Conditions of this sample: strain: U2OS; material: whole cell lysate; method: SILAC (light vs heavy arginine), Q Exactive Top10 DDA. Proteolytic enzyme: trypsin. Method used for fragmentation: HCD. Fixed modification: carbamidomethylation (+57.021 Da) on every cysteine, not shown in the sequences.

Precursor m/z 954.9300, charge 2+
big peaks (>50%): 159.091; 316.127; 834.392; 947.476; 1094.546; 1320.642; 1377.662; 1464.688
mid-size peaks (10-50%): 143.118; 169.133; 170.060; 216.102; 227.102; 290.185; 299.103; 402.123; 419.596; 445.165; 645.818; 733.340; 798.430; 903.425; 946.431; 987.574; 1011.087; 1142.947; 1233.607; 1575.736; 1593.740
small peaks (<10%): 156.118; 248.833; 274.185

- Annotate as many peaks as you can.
  274.185 -> y2, 733.340 -> y6, 834.392 -> y7, 947.476 -> y8, 1094.546 -> y9, 1320.642 -> y11, 1377.662 -> y12, 1464.688 -> y13, 1593.740 -> y14, 316.127 -> b2, 445.165 -> b3, 1575.736 -> y14-H2O, 946.431 -> precursor-NH3++, 227.102 -> PQ(deam) internal, 159.091 -> Imm-W

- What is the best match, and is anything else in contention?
  - WEESGPQ(deam)FITNSEEVR (prob. 99%)

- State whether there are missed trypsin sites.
  Missed sites: 0.